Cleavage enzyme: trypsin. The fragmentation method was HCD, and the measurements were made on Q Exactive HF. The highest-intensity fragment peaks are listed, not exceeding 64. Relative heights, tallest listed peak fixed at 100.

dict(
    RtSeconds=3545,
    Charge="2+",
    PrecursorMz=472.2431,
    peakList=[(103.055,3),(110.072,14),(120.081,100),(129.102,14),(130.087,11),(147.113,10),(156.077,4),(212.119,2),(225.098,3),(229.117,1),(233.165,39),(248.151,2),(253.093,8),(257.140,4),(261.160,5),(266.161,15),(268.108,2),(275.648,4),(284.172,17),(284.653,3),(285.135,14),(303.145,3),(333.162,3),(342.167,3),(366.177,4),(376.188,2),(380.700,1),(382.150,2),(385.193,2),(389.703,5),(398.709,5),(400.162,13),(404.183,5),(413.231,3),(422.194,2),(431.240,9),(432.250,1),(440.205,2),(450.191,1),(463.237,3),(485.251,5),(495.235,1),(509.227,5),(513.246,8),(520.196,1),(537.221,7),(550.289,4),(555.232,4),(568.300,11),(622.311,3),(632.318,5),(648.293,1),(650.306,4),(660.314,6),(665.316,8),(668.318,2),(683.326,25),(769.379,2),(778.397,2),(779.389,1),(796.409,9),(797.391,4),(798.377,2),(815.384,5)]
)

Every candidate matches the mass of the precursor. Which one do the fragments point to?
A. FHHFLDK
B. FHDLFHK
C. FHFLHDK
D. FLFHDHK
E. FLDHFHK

FLDHFHK (E). The matched b and y ions number 5 for A, 9 for B, 4 for C, 8 for D and 13 for E.

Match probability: 0.99
Peak identities:
110.072: immonium H
120.081: immonium F
129.102: y1-H2O+
130.087: y1-NH3+
147.113: y1+
225.098: internal-DH-CO
229.117: internal-LD
233.165: a2+
253.093: internal-DH
257.140: internal-HF-CO
261.160: b2+
266.161: y2-H2O+
284.172: y2+
284.653: y4++
285.135: internal-HF
333.162: y5-H2O++
342.167: y5++
366.177: internal-LDH
376.188: b3+
389.703: y6-H2O++
398.709: y6++
400.162: internal-DHF
413.231: y3-H2O+
422.194: internal-HFH
431.240: y3+
463.237: prec-H2O++
485.251: a4+
495.235: b4-H2O+
513.246: b4+
537.221: internal-DHFH
550.289: y4-H2O+
568.300: y4+
632.318: a5+
660.314: b5+
665.316: y5-H2O+
683.326: y5+
778.397: y6-H2O+
779.389: y6-NH3+
796.409: y6+